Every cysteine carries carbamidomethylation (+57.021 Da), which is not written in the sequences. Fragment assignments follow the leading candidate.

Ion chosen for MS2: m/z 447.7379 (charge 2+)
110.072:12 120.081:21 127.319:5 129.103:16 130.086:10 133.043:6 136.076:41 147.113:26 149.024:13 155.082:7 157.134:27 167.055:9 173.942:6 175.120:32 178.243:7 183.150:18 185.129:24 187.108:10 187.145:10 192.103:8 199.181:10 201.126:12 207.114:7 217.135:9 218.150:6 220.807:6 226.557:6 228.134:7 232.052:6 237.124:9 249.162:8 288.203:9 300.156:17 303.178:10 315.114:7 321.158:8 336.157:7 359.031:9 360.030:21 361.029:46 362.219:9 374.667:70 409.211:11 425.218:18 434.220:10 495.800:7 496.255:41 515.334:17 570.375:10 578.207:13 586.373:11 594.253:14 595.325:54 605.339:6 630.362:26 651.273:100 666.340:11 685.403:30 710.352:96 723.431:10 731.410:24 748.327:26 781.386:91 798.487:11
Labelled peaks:
mz,ion
175.120,y(1) +R
425.218,y(3) +SY
496.255,y(4) +A
595.325,y(5) +V
710.352,y(6) +D
781.386,y(7) +A
185.129,b(2) +IA
300.156,b(3) +D
321.158,y(2)-NH3
157.134,a(2)
136.076,immonium Y
Putative peptide: IADVASYR, 99%
Modified residues: none
Chemical formula: C39H63N11O13
Error: +0.6 ppm
Cleavages seen: 6 of 7
Protein match: Aminopeptidase (CELE_R03G8.6, Q9XVV9)
Species: Caenorhabditis elegans
Observed mass: 893.461 Da

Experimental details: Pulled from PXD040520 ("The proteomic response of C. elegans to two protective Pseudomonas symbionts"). Biological source: Caenorhabditis elegans. Sample conditions: material: whole body; genotype: wild type; treatment: Escherichia coli OP50 (control); time: 12 h post L4 (young adult); medium: peptone-free medium plates. Enzyme: trypsin. Instrument: Orbitrap Fusion Lumos; fragmentation: HCD.